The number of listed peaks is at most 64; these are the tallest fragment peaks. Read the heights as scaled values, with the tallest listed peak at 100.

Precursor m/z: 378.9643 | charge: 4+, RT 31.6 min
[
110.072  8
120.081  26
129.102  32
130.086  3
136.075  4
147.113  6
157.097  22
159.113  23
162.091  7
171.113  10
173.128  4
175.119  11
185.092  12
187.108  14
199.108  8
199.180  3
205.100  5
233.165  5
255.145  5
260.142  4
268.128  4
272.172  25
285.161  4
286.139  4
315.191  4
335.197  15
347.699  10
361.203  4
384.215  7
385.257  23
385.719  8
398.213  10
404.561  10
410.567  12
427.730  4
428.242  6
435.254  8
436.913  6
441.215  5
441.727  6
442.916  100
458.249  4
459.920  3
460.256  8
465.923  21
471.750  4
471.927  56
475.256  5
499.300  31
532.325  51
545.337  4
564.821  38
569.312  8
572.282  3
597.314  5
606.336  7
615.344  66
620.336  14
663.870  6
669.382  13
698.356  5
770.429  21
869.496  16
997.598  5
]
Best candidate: VSPTMKVTHFLPR, very strong, 99%
Mods: none; Calculated monoisotopic mass: 1511.8283 Da; Precursor error: -0.1 ppm; Matched intensity: 75%
Marked peaks:
| m/z | ion |
|---|---|
| 110.07 | imm H |
| 120.08 | imm F |
| 157.10 | internal SP-CO |
| 159.11 | a2 |
| 171.11 | internal PT-CO |
| 175.12 | y1 |
| 185.09 | internal SP |
| 187.11 | b2 |
| 199.11 | internal PT |
| 255.15 | y2-NH3 |
| 260.14 | internal MK |
| 268.13 | internal SPT-H2O |
| 272.17 | y2 |
| 286.14 | internal SPT |
| 335.20 | y5^2+ |
| 385.26 | y3 |
| 385.72 | y6^2+ |
| 410.57 | y10^3+ |
| 435.25 | y7^2+ |
| 442.92 | y11^3+ |
| 460.26 | internal TMKV |
| 471.93 | y12^3+ |
| 499.30 | y8^2+ |
| 532.33 | y4 |
| 564.82 | y9^2+ |
| 606.34 | y10-H2O^2+ |
| 615.34 | y10^2+ |
| 663.87 | y11^2+ |
| 669.38 | y5 |
| 770.43 | y6 |
| 869.50 | y7 |
| 997.60 | y8 |

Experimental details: Sample details: run type: standard. Spectra were acquired by HCD fragmentation. Source: synthetic peptides.